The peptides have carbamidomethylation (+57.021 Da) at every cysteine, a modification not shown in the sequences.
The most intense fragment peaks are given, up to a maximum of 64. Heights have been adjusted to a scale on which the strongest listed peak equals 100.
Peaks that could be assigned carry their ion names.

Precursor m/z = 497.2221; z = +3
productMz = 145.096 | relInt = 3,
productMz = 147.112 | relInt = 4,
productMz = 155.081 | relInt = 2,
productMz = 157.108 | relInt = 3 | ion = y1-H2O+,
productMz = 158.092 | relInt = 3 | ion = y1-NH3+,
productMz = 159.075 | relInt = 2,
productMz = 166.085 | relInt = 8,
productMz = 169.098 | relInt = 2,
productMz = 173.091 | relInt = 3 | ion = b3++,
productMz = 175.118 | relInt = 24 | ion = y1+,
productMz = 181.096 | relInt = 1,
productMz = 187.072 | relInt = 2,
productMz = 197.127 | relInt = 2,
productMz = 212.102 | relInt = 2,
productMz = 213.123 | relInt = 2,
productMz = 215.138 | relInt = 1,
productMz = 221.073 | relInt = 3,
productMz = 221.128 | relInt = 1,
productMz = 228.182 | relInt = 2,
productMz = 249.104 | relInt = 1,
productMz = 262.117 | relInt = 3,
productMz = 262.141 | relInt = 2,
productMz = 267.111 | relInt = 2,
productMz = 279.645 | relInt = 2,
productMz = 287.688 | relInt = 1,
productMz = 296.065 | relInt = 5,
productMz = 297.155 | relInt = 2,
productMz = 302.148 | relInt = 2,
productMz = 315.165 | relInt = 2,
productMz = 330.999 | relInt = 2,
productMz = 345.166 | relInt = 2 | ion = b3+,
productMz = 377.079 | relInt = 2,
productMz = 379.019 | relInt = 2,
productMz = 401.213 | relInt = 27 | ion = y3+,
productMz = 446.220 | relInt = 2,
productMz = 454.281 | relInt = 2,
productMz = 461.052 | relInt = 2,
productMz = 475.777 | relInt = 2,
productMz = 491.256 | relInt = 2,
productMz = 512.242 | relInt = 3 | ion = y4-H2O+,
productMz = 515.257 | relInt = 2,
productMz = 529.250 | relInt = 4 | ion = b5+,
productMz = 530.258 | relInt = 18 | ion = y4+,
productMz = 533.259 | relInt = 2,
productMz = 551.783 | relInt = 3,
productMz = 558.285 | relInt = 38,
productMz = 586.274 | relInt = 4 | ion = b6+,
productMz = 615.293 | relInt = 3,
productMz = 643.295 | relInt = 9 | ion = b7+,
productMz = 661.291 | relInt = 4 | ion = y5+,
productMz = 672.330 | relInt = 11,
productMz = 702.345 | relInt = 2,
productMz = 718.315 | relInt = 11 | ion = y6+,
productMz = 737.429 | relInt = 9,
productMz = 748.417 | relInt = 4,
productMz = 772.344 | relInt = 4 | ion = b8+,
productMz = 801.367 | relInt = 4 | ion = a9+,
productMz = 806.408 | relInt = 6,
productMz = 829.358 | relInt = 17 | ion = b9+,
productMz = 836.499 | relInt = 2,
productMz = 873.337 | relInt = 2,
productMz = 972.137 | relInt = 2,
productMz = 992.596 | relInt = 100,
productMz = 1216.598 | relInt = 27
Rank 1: RMGPSGGEGMEPER, 99%
Modifications: none
Matched intensity: 33%
Bond coverage: 9 of 13
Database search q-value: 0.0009
From protein: LIM and SH3 domain protein 1 (LASP1, Q14847)
Measured neutral mass: 1488.644 Da
Specificity: one end was not made by the enzyme

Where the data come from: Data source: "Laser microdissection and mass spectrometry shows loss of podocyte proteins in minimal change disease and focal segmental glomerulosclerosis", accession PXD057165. The material is from Homo sapiens. Conditions of this sample: material: kidney glomeruli (laser-microdissected, FFPE biopsy); clinical group: control (time zero kidney transplant). Digestion: trypsin. Measurements were performed with Q Exactive as the instrument.